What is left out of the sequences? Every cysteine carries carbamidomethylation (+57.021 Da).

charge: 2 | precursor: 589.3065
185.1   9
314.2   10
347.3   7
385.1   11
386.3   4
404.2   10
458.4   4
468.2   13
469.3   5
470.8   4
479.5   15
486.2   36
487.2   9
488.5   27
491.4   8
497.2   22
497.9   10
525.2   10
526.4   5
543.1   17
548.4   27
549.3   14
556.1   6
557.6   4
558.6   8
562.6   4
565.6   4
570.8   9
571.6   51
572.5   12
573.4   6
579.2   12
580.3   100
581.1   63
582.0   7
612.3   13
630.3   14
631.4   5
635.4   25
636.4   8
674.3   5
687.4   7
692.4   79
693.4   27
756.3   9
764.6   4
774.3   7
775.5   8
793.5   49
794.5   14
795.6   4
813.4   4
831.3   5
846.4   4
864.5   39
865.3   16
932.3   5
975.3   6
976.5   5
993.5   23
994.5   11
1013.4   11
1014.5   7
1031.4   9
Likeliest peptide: ALEATGSGSGTVK (confidence 99%)
Molecular formula: C48H84N14O20
Monoisotopic mass: 1176.5986 Da
Precursor error: -0.2 ppm
Explained intensity: 71%
Cleavages seen: 11 of 12
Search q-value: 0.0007
Protein match: Peptidyl-prolyl cis-trans isomerase (LEL_00832, A0A168K6K4)
Order taken from the database: A1-L2
Fragment ions: b2 = 185.1, b3 = 314.2, y3 = 347.3, b4 = 385.1, y4 = 404.2, a5 = 458.4, b5-18 = 468.2, b5-18 M+1 = 469.3, b5 = 486.2, b5 M+1 = 487.2, y5 = 491.4, y11^2 = 497.2, b6-18 = 525.2, b6 = 543.1, y6 = 548.4, precursor-18^2 = 580.3, b7-18 = 612.3, b7 = 630.3, b7 M+1 = 631.4, y7 = 635.4, y7 M+1 = 636.4, y8-18 = 674.3, b8 = 687.4, y8 = 692.4, y8 M+1 = 693.4, b9-18 = 756.3, b9 = 774.3, y9 = 793.5, y9 M+1 = 794.5, b10-18 = 813.4, b10 = 831.3, y10-18 = 846.4, y10 = 864.5, y10 M+1 = 865.3, b11 = 932.3, y11-18 = 975.3, y11 = 993.5, y11 M+1 = 994.5, b12-18 = 1013.4, b12-18 M+1 = 1014.5, b12 = 1031.4

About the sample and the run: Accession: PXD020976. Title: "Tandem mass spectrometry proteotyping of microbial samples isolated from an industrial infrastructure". Digested with trypsin. The instrument used was LTQ Orbitrap. Fragment tolerance: 0.5 m/z.